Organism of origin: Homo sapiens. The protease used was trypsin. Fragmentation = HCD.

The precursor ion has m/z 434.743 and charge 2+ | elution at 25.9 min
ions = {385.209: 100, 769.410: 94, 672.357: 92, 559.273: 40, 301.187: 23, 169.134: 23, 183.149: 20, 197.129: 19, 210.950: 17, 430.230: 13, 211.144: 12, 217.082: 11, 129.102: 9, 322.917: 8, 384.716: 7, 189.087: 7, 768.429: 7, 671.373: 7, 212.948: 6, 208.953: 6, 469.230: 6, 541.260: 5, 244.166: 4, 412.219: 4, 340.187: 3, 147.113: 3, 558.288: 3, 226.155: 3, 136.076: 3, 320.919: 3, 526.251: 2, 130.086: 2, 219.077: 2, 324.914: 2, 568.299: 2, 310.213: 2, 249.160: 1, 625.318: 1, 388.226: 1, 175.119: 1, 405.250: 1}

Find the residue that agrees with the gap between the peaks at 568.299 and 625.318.
The difference is 57.019, which corresponds to glycine (G), residue mass 57.021.

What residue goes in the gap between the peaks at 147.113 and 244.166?
The difference is 97.053, which corresponds to proline (P), residue mass 97.053.

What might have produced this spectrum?
VPLQ(+0.98)EGPK (very strong)

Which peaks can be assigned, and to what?
y1-18 = 129.102, y1-17 = 130.086, y1 = 147.113, a2 = 169.134, internal PL-28 = 183.149, b2 = 197.129, internal PL = 211.144, y2-18 = 226.155, y2 = 244.166, y3 = 301.187, b3 = 310.213, internal PLQ(+0.98) = 340.187, y7(2+) = 385.209, y4-18 = 412.219, y4 = 430.230, internal PLQ(+0.98)E = 469.230, internal PLQ(+0.98)EG = 526.251, y5-18 = 541.260, y5 = 559.273, b5 = 568.299, b6 = 625.318, y6 = 672.357, y7 = 769.410

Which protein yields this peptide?
Tyrosine-protein phosphatase non-receptor type 12 (PTPN12, Q05209), residues 441 to 448.